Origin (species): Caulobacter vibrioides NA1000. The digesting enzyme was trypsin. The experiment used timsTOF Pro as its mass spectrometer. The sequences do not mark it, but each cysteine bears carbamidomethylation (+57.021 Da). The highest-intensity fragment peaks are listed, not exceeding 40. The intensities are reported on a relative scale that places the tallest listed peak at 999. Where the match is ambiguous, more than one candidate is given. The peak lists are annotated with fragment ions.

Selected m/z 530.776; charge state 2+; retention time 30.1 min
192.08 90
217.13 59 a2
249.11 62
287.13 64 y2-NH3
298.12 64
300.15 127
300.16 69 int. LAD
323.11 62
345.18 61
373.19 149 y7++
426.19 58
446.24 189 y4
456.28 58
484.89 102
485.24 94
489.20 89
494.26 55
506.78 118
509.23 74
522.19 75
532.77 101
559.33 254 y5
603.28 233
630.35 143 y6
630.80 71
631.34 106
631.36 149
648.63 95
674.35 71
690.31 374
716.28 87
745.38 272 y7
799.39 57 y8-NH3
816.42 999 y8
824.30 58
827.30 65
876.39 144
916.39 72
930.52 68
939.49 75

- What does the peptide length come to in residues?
  10 residues long.

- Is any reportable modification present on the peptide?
  No modifications to list.

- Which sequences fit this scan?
  #1 MLADAIAAER	0.99